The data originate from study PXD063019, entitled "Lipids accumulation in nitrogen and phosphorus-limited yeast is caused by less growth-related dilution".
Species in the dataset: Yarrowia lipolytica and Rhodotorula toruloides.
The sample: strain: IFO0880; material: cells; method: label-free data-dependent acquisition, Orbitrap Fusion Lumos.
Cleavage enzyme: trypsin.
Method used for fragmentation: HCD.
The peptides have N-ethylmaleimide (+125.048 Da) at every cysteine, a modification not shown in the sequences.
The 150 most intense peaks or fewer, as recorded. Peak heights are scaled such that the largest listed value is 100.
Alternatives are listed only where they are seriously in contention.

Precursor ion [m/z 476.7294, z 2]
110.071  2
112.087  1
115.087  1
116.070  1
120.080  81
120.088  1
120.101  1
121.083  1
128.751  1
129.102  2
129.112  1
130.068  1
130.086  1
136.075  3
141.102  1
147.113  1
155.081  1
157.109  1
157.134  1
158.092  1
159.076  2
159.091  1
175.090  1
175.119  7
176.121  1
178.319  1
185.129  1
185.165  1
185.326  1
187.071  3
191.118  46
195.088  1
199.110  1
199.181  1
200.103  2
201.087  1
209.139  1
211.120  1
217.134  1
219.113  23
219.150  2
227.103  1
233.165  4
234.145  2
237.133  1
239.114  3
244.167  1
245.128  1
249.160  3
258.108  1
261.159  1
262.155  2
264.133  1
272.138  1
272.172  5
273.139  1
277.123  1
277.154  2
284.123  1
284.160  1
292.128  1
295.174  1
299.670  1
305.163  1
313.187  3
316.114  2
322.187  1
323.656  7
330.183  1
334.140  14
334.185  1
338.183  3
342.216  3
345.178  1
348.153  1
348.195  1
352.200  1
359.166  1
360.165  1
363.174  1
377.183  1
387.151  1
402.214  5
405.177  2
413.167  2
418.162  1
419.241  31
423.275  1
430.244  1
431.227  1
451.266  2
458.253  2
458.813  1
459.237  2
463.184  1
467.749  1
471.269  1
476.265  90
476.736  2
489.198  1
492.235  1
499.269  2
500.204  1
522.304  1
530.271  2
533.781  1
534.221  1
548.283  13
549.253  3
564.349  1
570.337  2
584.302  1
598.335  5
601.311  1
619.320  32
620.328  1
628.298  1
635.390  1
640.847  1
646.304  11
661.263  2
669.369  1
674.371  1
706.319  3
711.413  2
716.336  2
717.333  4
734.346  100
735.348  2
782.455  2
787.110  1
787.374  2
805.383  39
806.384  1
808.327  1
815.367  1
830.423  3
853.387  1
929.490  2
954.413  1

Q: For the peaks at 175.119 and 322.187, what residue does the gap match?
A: Gap of 147.068 observed, consistent with residue mass 147.068 for phenylalanine (F).

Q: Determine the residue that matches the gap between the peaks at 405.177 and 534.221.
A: Taking the difference yields 129.044, in agreement with glutamate (E), residue mass 129.043.

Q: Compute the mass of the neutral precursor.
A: First m/z − 1.00728, then × 2: 951.444 Da.

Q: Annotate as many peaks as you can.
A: 112.087 imm(R-NH3), 120.080 imm(F), 121.083 imm(F) isotope, 129.112 imm(R), 157.109 y1-H2O, 158.092 y1-NH3, 159.076 internal AD-CO, 175.119 y1, 176.121 y1 isotope, 187.071 internal AD, 191.118 a2, 199.110 internal EP-CO, 201.087 internal AE, 217.134 internal PF-CO, 219.113 b2, 227.103 internal EP, 245.128 internal PF, 258.108 internal ADA, 305.163 y2-NH3, 316.114 internal DAE, 322.187 y2, 334.140 b3, 359.166 y6-NH3++, 377.183 a4, 387.151 internal ADAE, 402.214 y3-NH3, 405.177 b4, 413.167 internal DAEP, 419.241 y3, 530.271 y4-H2O, 534.221 b5, 548.283 y4, 601.311 y5-H2O, 619.320 y5, 620.328 y5 isotope, 716.336 y6-H2O, 734.346 y6, 735.348 y6 isotope, 787.374 y7-H2O, 805.383 y7, 806.384 y7 isotope

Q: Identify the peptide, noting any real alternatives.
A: {"FADAEPFR": "99%"}